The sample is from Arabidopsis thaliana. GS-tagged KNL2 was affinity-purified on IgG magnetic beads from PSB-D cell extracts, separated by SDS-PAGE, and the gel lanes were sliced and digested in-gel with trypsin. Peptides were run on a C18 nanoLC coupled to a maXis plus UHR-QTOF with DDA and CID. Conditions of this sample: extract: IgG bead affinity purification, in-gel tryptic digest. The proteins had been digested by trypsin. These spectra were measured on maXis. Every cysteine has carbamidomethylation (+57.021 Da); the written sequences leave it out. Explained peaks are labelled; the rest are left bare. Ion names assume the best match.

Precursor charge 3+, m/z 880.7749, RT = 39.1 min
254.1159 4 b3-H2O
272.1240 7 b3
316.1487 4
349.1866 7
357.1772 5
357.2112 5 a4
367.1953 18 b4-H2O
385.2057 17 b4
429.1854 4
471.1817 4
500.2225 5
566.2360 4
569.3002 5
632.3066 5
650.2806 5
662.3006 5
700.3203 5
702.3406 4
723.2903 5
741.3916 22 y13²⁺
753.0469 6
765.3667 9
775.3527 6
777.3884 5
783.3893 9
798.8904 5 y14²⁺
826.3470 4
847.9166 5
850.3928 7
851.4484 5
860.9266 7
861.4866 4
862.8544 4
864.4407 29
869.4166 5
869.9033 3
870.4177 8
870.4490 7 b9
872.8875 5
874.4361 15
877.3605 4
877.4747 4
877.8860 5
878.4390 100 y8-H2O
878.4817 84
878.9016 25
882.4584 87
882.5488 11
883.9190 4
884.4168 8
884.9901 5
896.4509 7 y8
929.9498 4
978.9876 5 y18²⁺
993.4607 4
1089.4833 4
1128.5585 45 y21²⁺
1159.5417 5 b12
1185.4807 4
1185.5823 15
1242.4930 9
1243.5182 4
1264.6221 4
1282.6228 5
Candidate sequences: {"SPSLPTTVSSSDPHLTHAPVPMEPR": "fairly high, 90%"}
Modified residues: none
Formula: C114H182N32O38S
Mass error: +0.6 ppm
Matched intensity: 34%
Bond coverage: 7 of 24
Precursor neutral mass: 2639.303 Da
Residues whose order the peaks leave open: S1-S3, P5-T7, V8-S9, P13-H17, A18-R25